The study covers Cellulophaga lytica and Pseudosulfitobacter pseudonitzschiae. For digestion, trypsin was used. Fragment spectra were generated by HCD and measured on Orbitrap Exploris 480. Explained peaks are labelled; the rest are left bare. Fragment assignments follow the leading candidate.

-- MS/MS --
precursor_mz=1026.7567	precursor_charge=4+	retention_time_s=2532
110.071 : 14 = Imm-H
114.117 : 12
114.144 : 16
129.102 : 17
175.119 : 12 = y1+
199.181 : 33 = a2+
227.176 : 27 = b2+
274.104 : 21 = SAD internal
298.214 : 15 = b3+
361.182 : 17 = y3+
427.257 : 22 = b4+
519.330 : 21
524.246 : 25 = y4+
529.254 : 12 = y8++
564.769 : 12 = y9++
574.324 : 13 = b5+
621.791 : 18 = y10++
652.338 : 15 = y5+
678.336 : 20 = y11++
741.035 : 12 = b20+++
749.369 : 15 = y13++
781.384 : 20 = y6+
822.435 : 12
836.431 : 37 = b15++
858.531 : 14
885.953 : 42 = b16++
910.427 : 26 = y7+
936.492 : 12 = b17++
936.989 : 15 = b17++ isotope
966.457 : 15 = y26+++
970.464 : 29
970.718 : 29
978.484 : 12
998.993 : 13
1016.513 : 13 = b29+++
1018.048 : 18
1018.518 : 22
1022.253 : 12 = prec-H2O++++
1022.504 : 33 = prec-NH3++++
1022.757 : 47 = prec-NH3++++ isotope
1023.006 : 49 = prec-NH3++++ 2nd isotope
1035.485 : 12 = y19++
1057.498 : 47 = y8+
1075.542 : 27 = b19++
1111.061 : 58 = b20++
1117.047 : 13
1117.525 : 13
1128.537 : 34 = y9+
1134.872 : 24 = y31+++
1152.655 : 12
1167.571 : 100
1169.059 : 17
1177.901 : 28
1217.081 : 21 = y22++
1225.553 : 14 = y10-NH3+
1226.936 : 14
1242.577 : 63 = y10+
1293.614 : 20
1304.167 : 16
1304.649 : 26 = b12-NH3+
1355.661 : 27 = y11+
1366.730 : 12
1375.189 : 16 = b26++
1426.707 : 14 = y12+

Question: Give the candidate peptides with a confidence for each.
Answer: LIAEFKGVYGENVNHVTYDAISADAALNAFEEKYGER (prob. 0.99)

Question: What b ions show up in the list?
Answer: b2, b3, b4, b5, b15, b16, b17, b19, b20, b26 and b29.